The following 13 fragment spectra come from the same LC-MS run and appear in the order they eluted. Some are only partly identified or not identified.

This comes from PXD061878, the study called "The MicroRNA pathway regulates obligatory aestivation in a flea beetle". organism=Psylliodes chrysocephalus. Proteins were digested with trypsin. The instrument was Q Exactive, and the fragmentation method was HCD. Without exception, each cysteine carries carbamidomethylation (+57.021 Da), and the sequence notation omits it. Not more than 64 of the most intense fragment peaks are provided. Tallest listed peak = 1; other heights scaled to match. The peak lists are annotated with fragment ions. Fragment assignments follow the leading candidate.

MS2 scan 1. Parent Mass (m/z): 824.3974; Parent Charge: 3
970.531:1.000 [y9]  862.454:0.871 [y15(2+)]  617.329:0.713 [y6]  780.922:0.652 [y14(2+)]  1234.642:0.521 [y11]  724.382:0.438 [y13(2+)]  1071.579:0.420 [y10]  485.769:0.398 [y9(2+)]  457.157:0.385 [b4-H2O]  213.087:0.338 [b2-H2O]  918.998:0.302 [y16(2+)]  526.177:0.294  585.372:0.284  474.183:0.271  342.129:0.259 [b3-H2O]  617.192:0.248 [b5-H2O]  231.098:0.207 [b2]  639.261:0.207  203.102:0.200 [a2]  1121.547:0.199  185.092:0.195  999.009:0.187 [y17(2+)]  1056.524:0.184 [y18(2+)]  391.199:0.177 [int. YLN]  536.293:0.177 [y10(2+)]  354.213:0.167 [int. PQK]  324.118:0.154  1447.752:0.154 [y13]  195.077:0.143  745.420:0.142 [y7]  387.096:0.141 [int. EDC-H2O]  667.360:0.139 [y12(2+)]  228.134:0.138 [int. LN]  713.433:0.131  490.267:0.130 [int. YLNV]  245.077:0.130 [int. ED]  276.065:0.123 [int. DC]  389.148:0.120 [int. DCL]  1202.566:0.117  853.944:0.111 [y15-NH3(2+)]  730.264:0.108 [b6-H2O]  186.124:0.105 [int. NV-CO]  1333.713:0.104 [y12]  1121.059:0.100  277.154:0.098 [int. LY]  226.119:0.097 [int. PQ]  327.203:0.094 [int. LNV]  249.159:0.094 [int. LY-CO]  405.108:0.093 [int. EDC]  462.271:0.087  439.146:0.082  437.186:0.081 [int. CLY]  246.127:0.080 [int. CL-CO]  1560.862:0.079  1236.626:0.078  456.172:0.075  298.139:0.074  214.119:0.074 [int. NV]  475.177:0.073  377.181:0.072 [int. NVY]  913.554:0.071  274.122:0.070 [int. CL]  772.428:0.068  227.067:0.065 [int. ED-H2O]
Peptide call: ETEDCLYLNVYTPQKPGSTQK 99%
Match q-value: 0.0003
Order taken from the database: E1-T2, P13-Q14, P16-K21

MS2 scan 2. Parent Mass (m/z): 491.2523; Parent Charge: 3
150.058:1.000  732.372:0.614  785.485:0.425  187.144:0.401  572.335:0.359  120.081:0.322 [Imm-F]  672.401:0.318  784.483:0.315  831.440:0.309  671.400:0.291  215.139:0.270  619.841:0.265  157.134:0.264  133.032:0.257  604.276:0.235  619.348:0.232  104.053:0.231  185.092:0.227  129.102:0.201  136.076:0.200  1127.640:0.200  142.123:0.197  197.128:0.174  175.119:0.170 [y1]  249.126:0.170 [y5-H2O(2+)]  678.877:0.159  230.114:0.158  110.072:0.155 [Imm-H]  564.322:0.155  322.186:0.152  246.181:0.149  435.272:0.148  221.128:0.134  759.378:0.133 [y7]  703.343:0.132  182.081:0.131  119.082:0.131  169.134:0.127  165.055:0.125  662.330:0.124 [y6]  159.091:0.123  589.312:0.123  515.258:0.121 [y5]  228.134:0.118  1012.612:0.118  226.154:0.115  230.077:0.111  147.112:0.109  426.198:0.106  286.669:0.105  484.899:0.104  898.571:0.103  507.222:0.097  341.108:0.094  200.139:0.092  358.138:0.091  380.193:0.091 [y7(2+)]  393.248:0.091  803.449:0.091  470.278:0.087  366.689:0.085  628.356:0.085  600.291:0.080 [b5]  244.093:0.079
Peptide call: HPFAFIPFGEGPR 70% or HPFAFLPFGEGPR 20%

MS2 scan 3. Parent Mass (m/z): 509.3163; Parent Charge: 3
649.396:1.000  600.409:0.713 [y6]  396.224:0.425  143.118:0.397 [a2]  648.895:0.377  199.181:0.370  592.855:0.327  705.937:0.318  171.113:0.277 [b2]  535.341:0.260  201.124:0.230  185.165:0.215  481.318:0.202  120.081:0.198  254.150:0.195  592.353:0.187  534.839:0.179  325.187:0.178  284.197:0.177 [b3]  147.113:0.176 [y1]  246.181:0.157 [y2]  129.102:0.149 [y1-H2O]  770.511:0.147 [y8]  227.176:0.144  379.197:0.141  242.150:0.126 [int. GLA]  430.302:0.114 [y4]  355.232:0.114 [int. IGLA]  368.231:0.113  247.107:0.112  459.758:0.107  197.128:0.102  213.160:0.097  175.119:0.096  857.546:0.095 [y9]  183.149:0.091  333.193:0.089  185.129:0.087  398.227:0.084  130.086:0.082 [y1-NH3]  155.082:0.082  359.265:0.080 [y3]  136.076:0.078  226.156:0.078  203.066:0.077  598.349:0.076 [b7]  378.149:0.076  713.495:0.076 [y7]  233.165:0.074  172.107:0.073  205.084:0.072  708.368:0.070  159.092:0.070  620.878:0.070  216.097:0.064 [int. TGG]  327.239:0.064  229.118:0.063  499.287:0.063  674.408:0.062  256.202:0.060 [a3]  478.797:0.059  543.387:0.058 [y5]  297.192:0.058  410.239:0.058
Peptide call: VALVTGGASGIGLAIVK 99%
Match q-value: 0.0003
Order taken from the database: V1-A2, V4-G7

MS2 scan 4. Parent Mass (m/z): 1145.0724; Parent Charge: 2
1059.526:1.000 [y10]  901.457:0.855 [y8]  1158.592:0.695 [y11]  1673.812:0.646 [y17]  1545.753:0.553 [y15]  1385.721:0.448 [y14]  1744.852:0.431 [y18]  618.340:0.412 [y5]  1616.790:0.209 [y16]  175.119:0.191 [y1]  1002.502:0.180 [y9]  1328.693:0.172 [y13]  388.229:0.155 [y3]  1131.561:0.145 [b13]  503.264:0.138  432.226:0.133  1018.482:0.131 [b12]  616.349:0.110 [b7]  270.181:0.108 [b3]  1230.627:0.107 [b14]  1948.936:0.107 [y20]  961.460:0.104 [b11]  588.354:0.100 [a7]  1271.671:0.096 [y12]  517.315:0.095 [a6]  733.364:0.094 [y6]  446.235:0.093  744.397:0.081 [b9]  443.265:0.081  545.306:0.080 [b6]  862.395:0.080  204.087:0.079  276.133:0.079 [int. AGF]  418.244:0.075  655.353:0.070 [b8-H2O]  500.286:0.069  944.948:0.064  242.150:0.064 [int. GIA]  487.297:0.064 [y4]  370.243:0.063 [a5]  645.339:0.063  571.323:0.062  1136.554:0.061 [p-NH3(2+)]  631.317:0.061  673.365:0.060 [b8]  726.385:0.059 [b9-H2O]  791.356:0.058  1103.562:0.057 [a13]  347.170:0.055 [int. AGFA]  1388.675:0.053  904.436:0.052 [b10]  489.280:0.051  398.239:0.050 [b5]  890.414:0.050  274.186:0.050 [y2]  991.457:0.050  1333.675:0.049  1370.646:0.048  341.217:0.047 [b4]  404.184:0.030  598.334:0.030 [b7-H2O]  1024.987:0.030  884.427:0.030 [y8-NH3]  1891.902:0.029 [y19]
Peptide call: VGIAGFAGACGGIVGTPADMVNVR 90%
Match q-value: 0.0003
Order taken from the database: V1-I3, P17-A18

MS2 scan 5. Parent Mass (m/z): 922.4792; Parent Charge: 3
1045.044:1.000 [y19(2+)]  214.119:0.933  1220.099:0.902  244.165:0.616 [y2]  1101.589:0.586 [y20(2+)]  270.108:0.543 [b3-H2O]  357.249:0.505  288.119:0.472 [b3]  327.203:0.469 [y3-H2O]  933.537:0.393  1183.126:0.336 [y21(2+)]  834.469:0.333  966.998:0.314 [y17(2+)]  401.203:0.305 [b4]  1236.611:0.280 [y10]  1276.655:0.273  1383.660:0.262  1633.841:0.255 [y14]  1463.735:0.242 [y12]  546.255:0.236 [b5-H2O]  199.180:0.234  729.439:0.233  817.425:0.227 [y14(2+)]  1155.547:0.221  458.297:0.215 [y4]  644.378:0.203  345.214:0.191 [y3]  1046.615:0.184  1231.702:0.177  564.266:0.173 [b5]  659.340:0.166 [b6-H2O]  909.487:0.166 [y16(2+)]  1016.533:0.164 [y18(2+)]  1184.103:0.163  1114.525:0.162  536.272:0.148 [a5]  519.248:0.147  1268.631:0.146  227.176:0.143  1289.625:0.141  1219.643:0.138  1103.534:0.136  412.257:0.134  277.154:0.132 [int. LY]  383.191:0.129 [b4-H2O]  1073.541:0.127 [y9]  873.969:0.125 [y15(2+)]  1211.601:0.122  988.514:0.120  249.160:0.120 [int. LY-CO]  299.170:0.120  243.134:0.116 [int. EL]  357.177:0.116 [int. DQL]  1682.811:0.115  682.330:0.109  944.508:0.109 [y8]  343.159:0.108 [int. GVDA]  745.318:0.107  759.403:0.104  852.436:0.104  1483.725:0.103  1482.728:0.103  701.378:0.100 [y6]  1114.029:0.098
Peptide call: GTELYLGVDALGLNIYEKDDQLTPK 99%
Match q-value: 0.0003
Order taken from the database: G1-E3, G12-L13, N14-I15, K18-D19, D20-Q21, P24-K25

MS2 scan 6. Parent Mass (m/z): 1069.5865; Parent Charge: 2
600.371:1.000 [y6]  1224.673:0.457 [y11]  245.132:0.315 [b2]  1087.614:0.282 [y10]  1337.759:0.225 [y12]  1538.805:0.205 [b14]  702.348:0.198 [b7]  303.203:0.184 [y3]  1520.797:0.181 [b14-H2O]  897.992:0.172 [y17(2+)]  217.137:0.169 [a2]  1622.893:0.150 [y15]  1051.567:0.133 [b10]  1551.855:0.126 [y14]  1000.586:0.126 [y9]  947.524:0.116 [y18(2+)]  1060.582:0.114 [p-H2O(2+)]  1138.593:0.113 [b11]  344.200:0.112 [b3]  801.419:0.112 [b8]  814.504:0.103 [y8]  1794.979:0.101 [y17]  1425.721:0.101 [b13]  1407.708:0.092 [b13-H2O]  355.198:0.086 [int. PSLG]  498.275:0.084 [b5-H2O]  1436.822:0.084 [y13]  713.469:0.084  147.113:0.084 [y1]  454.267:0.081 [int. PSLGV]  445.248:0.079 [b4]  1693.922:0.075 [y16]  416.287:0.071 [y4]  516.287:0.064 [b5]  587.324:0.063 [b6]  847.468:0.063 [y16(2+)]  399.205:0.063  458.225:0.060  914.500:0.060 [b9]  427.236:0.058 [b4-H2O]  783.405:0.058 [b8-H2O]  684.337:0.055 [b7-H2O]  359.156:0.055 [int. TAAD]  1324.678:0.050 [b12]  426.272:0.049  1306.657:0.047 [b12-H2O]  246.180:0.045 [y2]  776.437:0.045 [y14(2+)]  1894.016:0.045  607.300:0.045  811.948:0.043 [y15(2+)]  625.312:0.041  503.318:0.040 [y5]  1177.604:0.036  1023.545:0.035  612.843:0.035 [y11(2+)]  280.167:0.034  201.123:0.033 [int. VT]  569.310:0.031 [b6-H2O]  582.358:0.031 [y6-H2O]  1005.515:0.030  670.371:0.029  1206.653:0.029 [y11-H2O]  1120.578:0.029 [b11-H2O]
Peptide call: MLVTAADVIHSWTIPSLGVK 99%
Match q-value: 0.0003
Order taken from the database: M1-L2

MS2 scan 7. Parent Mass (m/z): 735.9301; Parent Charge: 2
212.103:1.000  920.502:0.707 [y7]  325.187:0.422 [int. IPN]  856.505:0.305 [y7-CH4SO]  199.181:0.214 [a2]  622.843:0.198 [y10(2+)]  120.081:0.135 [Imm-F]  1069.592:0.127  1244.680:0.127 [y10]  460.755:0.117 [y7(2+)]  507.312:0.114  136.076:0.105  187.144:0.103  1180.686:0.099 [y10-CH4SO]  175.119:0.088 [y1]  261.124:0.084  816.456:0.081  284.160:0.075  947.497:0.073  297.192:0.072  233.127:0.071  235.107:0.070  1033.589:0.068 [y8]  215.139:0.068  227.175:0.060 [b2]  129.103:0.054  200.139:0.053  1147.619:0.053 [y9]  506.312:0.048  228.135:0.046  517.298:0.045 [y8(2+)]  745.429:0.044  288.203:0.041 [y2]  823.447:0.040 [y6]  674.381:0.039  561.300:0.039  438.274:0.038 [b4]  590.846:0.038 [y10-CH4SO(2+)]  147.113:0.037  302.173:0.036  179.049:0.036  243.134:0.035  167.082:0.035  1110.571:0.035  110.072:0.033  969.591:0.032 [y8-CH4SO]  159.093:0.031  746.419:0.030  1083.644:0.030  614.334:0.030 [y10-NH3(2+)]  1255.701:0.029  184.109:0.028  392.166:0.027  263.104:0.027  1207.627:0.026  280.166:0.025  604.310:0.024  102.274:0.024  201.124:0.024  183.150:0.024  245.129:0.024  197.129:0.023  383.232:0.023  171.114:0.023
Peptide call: LIPNIPFQM(ox)LLR 99%
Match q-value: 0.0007
Order taken from the database: F7-L10

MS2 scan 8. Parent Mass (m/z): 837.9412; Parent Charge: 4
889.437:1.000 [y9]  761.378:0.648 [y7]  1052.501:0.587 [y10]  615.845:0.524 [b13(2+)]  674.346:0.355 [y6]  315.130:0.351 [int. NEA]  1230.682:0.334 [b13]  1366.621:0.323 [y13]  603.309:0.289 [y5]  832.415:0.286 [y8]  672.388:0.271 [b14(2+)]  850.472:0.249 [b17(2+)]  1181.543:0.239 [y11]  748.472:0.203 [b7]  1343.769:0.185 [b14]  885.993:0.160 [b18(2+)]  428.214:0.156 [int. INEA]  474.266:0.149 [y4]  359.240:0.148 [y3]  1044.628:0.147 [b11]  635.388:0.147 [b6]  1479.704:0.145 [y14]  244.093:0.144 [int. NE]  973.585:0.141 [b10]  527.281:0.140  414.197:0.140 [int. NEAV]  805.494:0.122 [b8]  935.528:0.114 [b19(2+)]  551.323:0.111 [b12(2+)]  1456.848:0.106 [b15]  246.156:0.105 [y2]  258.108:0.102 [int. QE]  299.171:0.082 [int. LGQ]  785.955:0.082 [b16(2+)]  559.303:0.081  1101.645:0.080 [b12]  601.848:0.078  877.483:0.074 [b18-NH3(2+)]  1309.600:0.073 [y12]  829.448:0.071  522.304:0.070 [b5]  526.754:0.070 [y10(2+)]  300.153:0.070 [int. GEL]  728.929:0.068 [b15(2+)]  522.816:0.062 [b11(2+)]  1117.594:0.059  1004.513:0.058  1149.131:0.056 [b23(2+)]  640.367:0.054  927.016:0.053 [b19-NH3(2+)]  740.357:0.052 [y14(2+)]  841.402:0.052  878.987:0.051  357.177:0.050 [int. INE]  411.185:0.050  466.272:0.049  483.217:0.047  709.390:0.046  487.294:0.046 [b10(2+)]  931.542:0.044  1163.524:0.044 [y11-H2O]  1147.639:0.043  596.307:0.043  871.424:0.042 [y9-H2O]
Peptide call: ILGTHIIGPAAGELINEAVLGQEYGASAEDIAR 99%
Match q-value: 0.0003
Order taken from the database: I1-H5, P9-A10, A32-R33

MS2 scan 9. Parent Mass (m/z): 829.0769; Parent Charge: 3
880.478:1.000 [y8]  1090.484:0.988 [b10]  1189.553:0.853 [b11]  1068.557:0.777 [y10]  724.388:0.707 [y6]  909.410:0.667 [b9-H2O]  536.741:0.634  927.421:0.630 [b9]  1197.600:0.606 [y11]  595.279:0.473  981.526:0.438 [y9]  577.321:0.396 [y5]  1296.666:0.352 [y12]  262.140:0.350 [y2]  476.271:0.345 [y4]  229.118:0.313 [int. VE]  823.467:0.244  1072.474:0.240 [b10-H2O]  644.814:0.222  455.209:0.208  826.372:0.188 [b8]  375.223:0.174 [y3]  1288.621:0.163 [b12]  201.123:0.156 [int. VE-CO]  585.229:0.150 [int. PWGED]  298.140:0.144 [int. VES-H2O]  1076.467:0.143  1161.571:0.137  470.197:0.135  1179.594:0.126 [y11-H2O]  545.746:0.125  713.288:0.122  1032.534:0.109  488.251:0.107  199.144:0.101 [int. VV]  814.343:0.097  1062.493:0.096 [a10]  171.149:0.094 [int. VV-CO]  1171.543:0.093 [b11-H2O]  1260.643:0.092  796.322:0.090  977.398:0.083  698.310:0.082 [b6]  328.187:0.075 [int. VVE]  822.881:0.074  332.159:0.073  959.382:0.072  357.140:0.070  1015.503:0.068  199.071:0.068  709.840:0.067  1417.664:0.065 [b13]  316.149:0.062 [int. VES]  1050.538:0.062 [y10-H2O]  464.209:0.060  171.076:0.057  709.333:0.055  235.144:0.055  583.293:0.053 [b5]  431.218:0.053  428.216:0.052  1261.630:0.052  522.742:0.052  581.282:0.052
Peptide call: IPWGEDGATYVVESTGVFTTIDK 95%
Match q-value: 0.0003
Order taken from the database: I1-E5, G7-A8, G16-V17, D22-K23

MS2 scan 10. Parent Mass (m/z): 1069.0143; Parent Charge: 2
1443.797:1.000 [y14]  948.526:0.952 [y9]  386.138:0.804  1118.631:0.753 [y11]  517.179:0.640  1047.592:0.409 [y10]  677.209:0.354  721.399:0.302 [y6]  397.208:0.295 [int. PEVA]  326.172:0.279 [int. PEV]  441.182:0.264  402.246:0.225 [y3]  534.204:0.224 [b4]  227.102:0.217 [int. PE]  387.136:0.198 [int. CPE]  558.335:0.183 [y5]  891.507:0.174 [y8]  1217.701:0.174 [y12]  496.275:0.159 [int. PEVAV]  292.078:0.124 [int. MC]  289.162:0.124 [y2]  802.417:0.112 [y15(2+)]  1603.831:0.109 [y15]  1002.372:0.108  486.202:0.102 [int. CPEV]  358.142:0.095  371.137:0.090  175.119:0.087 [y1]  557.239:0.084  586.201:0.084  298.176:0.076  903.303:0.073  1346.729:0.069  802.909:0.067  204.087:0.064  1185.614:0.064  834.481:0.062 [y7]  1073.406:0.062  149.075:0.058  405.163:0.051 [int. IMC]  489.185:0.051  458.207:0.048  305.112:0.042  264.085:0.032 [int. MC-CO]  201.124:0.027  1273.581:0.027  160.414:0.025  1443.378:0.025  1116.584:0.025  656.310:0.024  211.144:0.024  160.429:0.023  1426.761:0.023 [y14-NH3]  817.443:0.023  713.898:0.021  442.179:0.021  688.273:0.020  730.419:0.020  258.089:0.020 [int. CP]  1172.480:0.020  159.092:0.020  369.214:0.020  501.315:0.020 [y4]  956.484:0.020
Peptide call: CEIMCPEVAVGGIYGVLNR 99%
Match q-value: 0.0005
Order taken from the database: C1-M4, P6-E7

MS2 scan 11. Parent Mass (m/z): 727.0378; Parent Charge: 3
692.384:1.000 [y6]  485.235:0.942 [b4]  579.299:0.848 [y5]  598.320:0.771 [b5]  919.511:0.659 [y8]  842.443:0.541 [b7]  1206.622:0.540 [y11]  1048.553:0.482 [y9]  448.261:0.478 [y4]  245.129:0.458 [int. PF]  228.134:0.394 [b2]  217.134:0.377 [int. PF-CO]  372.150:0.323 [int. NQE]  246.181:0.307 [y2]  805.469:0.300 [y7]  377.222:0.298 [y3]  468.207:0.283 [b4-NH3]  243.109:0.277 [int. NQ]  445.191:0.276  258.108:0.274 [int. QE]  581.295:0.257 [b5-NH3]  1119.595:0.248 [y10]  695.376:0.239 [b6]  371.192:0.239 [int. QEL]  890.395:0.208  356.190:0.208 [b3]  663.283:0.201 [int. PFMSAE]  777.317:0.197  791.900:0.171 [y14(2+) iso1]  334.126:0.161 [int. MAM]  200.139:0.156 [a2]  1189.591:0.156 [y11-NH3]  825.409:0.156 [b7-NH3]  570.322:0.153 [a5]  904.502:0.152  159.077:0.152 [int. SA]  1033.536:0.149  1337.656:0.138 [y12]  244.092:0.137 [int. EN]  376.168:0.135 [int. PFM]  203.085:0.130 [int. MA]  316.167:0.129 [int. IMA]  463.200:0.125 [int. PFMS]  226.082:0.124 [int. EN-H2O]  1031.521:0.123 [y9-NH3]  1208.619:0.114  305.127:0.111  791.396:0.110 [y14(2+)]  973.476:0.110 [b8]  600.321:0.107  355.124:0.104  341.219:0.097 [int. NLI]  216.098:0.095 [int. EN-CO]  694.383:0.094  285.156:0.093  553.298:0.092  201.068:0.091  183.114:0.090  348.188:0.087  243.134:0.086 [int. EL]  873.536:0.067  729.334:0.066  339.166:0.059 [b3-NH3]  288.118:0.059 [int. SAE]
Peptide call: INQELPFMSAENLIMAMVK 99%
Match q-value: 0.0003
Order taken from the database: I1-N2, V18-K19

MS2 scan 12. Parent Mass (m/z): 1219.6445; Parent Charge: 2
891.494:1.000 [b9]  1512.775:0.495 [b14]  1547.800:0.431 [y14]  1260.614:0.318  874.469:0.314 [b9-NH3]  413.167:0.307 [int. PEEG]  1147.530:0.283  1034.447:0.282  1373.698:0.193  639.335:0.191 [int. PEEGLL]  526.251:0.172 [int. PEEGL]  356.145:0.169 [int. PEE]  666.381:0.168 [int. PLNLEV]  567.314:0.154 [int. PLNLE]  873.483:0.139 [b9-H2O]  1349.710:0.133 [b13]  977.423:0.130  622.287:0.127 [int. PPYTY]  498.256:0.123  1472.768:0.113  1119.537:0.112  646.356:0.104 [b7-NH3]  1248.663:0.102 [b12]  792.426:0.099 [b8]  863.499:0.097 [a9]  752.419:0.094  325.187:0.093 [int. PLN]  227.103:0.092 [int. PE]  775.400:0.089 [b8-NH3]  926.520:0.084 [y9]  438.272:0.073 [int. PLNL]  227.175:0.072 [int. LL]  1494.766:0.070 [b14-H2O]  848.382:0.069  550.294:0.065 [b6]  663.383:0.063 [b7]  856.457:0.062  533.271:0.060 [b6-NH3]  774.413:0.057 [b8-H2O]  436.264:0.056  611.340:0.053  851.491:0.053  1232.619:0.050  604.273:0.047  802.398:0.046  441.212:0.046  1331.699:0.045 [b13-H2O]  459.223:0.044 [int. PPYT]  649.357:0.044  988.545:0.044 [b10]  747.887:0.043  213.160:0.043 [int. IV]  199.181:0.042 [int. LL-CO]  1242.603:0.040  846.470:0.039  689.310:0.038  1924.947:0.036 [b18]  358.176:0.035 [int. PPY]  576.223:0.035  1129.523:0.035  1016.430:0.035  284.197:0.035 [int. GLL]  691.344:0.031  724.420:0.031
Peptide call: GPAPLNLEVPPYTYPEEGLLIVG 90%
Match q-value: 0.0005
Order taken from the database: G1-N6, P11-Y12, P15-G18, L19-G23

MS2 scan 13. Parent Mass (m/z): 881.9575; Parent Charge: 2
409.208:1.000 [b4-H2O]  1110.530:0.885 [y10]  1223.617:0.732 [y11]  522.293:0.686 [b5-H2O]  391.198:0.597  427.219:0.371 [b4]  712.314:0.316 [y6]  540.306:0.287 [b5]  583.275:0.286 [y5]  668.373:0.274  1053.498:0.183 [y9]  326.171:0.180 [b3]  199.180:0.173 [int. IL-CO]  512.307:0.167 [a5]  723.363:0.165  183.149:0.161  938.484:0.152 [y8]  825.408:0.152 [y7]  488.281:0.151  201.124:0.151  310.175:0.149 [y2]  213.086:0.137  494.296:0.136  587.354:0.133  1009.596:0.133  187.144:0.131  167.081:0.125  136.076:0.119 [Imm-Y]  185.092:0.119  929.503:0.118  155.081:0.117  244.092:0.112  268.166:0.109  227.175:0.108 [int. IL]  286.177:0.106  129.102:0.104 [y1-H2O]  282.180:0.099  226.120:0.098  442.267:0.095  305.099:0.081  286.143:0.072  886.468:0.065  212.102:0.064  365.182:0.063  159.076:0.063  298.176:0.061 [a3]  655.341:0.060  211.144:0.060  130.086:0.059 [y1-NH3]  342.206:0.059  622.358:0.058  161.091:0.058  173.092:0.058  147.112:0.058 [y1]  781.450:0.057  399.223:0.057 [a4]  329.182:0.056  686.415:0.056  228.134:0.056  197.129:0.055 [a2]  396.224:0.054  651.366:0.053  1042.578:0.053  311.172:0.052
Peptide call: (pyro)-QLTTILGDLIEGSEYK 99%
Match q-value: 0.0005
Order taken from the database: Q1-T3, G12-E14